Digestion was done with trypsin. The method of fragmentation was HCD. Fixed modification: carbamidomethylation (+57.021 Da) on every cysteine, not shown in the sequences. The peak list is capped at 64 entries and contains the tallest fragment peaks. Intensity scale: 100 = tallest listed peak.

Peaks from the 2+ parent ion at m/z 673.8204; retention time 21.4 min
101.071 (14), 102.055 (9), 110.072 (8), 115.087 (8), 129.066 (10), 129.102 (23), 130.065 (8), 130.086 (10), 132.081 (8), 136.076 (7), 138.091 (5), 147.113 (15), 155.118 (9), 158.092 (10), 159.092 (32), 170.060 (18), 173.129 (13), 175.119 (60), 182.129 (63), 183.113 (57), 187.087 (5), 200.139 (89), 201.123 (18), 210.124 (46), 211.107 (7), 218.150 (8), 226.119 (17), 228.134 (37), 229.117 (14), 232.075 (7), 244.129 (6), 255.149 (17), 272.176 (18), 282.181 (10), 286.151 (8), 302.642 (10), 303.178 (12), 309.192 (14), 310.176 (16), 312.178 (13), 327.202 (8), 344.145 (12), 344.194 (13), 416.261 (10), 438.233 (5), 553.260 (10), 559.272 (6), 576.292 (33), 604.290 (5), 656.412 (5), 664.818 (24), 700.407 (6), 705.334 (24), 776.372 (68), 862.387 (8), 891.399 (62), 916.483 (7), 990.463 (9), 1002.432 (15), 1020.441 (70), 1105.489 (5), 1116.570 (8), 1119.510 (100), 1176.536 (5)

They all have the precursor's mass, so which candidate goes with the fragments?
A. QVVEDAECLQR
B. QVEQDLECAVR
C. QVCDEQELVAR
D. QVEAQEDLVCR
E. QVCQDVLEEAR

Candidate A, QVVEDAECLQR. Number of matched b and y ions: 11 for A, 5 for B, 4 for C, 4 for D and 3 for E.

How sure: near certain
Fragment ions: 101.071 (a(1)) | 102.055 (immonium E) | 158.092 (y(1)-NH3) | 175.119 (y(1)) | 200.139 (a(2)) | 201.123 (int. VE-CO) | 210.124 (b(2)-H2O) | 211.107 (b(2)-NH3) | 228.134 (b(2)) | 229.117 (int. VE) | 286.151 (y(2)-NH3) | 303.178 (y(2)) | 309.192 (b(3)-H2O) | 310.176 (b(3)-NH3) | 327.202 (b(3)) | 344.145 (int. VED) | 416.261 (y(3)) | 438.233 (b(4)-H2O) | 553.260 (b(5)-H2O) | 576.292 (y(4)) | 664.818 (prec-H2O++) | 705.334 (y(5)) | 776.372 (y(6)) | 891.399 (y(7)) | 1002.432 (y(8)-H2O) | 1020.441 (y(8)) | 1119.510 (y(9))